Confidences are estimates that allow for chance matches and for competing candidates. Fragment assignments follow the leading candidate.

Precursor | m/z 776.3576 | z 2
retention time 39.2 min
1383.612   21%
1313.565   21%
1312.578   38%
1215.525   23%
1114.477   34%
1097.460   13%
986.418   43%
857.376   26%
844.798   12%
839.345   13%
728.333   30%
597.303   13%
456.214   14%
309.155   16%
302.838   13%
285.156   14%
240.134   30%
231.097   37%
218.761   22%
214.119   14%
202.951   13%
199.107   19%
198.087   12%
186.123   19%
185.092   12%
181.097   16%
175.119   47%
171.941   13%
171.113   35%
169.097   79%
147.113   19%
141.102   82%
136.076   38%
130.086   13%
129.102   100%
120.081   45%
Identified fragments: y1 = 175.119 | y5 = 597.303 | y6 = 728.333 | y7 = 857.376 | y8 = 986.418 | y9 = 1114.477 | y10 = 1215.525 | y11 = 1312.578 | y12 = 1383.612 | b2 = 169.097 | b3 = 240.134 | y9-17 = 1097.460 | a2 = 141.102 | internal PT-28 = 171.113 | internal PT-18 = 181.097 | internal PT = 199.107 | immonium F = 120.081
Best candidate: APAPTQEEMSSTFR
Reliability: near certain, 99%
Alternatives: -
Modified residues: none
Mass error: -1.8 ppm
Cleavages seen: 9 of 13
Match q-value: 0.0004
Cleavage: one end was not made by the enzyme

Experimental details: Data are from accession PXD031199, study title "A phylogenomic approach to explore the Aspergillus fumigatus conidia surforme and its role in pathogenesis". Sample details: material: conidial surface peptides (trypsin shaving); medium: potato dextrose agar. Protein digestion was performed with trypsin. What were the spectra measured on? Q Exactive HF.